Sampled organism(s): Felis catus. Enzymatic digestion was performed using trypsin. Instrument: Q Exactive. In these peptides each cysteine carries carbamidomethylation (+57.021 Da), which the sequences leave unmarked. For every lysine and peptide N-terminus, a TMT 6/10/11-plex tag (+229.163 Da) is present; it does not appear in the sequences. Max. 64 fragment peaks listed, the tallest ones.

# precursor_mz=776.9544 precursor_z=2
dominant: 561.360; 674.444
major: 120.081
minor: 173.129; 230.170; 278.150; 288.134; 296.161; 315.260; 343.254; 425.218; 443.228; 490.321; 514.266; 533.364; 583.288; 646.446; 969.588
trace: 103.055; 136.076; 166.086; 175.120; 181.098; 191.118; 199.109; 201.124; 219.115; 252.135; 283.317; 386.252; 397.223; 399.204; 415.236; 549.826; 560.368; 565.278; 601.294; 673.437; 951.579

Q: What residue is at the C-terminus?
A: Phenylalanine, i.e. F.

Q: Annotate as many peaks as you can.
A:
166.086 y1
343.254 b1
490.321 b2
561.360 b3
674.444 b4
951.579 b7-H2O
315.260 a1
533.364 a3
646.446 a4
173.129 int(SI-CO)
181.098 int(PT-H2O)
191.118 int(FA-CO)
199.109 int(PT)
201.124 int(SI)
219.115 int(FA)
278.150 int(PPT-H2O)
296.161 int(PPT)
443.228 int(PPTF)
514.266 int(PPTFA)
601.294 int(PPTFAS)
120.081 imm(F)
230.170 tag ion

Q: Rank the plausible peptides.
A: IFAIPPTFASIF
Posterior probability: 0.99
Runners-up: none

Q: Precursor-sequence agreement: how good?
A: Taking 776.9525 as the calculated m/z, the error equals +2.5 ppm.

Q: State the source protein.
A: Ig-like domain-containing protein (A0ABI7Y275), residues 202 to 213.

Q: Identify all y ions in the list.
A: y1.